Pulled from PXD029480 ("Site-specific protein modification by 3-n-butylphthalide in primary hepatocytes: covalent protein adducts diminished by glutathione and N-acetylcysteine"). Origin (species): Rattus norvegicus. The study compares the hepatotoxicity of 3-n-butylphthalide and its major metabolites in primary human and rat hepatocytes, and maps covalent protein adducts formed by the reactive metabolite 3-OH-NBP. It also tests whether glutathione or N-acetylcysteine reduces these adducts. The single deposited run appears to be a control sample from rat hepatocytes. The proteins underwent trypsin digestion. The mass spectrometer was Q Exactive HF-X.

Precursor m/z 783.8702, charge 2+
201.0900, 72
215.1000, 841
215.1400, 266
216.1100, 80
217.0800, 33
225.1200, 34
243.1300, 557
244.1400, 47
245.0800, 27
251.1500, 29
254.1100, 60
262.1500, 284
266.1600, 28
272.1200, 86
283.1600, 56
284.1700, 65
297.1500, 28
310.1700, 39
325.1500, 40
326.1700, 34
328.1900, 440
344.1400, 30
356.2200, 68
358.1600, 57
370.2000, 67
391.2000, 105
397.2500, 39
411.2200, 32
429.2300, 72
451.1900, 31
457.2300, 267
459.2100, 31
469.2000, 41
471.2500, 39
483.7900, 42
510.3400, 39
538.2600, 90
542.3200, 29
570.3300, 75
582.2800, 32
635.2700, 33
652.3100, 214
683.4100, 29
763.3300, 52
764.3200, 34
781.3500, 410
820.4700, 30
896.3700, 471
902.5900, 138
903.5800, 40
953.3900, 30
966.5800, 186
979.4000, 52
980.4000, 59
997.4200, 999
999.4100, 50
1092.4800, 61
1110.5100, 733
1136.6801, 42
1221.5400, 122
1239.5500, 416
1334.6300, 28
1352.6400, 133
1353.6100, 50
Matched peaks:
* 262.1500 = y2+
* 391.2000 = y3+
* 538.2600 = y4+
* 652.3100 = y5+
* 781.3500 = y6+
* 896.3700 = y7+
* 997.4200 = y8+
* 1110.5100 = y9+
* 1239.5500 = y10+
* 1352.6400 = y11+
* 215.1000 = b2+
* 328.1900 = b3+
* 457.2300 = b4+
* 244.1400 = y2-H2O+
* 635.2700 = y5-NH3+
* 763.3300 = y6-H2O+
* 764.3200 = y6-NH3+
* 979.4000 = y8-H2O+
* 980.4000 = y8-NH3+
* 1092.4800 = y9-H2O+
* 1221.5400 = y10-H2O+
* 1334.6300 = y11-H2O+
* 310.1700 = b3-H2O+
* 215.1400 = internal LT
* 217.0800 = internal TD
* 356.2200 = internal LEL
* 459.2100 = internal ELTD
Leading candidate: DVLELTDENFESR
How sure: 99%
Modifications: none
Formula: C66H103N17O27
Monoisotopic mass: 1565.7209 Da
Precursor mass error: +3.1 ppm
Matched intensity: 72%
Backbone bonds with an ion: 10 of 12
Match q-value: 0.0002
Observed mass: 1565.726 Da
Residues whose order the peaks leave open: D1-V2, S12-R13